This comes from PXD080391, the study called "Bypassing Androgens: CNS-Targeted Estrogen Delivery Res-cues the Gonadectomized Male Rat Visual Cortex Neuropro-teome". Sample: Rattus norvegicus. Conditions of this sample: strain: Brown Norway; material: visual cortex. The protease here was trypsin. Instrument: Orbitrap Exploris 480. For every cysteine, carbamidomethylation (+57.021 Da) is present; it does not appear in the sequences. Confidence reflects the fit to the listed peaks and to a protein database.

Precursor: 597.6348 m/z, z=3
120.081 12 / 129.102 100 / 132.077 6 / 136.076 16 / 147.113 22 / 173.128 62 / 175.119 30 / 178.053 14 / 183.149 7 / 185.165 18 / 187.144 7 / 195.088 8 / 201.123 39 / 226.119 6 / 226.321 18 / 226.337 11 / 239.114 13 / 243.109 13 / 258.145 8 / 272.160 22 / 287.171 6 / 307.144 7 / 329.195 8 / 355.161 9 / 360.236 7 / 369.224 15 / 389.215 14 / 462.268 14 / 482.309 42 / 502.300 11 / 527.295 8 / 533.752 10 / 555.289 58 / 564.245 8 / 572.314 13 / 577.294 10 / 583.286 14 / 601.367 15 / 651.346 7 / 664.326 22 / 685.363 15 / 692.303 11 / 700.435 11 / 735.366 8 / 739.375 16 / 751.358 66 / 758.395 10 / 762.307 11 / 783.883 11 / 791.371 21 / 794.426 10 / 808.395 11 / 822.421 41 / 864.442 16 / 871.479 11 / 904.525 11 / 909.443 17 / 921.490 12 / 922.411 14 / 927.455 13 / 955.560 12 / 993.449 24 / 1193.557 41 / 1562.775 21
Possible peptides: {"RATPEPSSTLSSDTVSR": 0.99}
Mods: none | Elemental formula: C72H123N23O30 | Explained intensity: 25% | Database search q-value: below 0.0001 | From protein: Coronin-1A (Coro1a, Q91ZN1) | Location: 416-432 | Stretches of unproven order: R1-T3, P4-E5, P6-S7, S8-T9, T14-S16
Ion assignments:
751.358 → y7
555.289 → b5
175.119 → y1
664.326 → y6
909.443 → b9-H2O
864.442 → y8
739.375 → b7
462.268 → y4
927.455 → b9
808.395 → b8-H2O
577.294 → y5
527.295 → a5
329.195 → b3
Likely also present: SLAMVQQECK (2+), giving y1 147.113, b2 201.123, b3 272.160, y2 307.144, y4 564.245, y5 692.303, y6 791.371, y7 922.411, y8 993.449